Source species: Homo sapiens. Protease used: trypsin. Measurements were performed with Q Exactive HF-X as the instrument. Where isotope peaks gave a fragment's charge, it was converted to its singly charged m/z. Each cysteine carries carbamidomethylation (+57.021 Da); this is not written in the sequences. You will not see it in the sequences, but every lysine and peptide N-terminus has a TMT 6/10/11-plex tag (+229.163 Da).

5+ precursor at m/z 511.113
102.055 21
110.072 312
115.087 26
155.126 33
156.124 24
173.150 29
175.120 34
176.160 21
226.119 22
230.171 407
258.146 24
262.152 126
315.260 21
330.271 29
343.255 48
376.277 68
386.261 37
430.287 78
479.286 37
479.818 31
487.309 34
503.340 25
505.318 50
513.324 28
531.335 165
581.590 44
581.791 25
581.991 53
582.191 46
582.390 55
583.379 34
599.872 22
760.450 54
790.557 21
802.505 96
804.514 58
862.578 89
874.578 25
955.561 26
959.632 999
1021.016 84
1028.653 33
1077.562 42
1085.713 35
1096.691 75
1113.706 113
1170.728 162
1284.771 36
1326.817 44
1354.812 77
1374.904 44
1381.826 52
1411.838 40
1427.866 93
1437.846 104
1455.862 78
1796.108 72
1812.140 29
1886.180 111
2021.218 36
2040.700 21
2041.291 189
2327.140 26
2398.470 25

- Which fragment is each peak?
  376.277 (y1 +K), 505.318 (y2 +E), 862.578 (y3 +K), 959.632 (y4 +P), 1096.691 (y5 +H), 1284.771 (y7 +ST), 1381.826 (y8 +P), 1796.108 (y10 +KG), 2021.218 (y12 +PQ), 343.255 (b1 +L), 430.287 (b2 +S), 531.335 (b3 +T), 1113.706 (b6 +PQK), 1170.728 (b7 +G), 1354.812 (b9 +PS), 1455.862 (b10 +T), 487.309 (y2-H2O), 513.324 (b3-H2O), 1437.846 (b10-H2O), 315.260 (a1), 503.340 (a3), 1085.713 (a6), 1326.817 (a9), 1427.866 (a10), 226.119 (PQ internal), 583.379 (PQK internal), 102.055 (imm(E)), 110.072 (imm(H)), 230.171 (intact tag)

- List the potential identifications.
  LSTPQKGPSTHPKEK
Posterior probability: 0.99

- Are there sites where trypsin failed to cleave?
  2 found, after K6 and K13.

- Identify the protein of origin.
  Male-specific lethal 1 homolog (MSL1, Q68DK7), residues 400 to 414.

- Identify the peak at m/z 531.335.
  For m/z 531.335, the assignment is b3: the first 3 residues (LST), charge 1+.